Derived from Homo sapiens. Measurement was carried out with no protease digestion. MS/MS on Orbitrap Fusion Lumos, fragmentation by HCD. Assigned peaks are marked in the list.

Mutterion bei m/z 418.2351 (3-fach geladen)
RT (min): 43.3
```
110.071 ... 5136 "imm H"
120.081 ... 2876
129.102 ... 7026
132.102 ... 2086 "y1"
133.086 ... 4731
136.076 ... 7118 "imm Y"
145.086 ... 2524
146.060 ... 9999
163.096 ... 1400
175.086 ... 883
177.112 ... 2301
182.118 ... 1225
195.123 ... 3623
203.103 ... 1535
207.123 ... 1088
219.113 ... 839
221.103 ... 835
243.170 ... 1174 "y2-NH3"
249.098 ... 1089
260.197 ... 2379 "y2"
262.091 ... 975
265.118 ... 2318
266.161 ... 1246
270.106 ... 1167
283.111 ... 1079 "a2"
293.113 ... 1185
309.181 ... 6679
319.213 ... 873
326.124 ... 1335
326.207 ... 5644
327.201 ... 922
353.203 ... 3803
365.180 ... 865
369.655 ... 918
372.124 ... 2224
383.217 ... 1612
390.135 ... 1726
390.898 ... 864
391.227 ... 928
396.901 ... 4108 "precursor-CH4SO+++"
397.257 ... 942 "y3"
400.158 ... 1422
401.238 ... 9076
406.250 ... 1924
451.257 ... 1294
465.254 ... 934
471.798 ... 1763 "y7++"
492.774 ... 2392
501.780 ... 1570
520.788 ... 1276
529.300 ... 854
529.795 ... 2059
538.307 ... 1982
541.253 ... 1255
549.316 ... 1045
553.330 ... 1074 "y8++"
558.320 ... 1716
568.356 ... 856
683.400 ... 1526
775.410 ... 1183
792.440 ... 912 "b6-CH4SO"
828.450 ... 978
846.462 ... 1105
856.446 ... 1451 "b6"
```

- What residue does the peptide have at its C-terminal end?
  Leucine or isoleucine, i.e. L/I.

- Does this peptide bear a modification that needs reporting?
  Yes, the peptide bears oxidation on M1.

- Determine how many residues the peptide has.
  9 residues in total.

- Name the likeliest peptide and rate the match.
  {"M[+15.9949]YIRYIHKL": "secure, 99%"}